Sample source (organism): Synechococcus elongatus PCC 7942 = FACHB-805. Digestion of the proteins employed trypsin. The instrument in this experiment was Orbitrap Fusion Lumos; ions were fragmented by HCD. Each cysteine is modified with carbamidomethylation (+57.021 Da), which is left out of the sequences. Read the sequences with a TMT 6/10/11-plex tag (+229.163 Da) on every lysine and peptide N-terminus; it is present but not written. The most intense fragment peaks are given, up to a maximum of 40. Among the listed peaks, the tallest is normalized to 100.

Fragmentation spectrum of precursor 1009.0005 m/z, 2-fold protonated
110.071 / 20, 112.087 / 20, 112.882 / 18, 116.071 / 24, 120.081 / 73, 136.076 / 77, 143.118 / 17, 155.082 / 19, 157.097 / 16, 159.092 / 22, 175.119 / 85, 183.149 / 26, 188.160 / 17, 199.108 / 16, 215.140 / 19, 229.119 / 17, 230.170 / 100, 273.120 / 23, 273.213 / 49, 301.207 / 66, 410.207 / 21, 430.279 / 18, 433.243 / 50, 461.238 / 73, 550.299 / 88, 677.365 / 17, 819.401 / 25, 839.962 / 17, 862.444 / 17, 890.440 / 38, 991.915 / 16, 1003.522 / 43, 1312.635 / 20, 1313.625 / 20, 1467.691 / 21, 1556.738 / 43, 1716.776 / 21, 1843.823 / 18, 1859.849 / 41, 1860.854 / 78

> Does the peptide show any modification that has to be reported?
No reportable modification.

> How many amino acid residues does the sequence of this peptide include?
It contains 14 residues.

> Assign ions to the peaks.
175.119 [y1], 550.299 [y4], 1312.635 [y10], 1716.776 [y13], 301.207 [b1], 461.238 [b2], 819.401 [b5], 890.440 [b6], 1003.522 [b7], 1467.691 [b10], 273.120 [y2-NH3], 273.213 [a1], 433.243 [a2], 862.444 [a6], 229.119 [LD internal], 112.087 [immonium R-NH3], 120.081 [immonium F], 136.076 [immonium Y], 159.092 [immonium W], 230.170 [whole tag], 1313.625 [y10 M+1]

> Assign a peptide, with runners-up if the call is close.
  ACPFNALYWDFLDR - high, 99%

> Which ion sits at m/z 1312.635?
Peak at m/z 1312.635, assigned y10: the last 10 residues (NALYWDFLDR), charge 1+.

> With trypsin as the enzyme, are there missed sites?
No site was missed.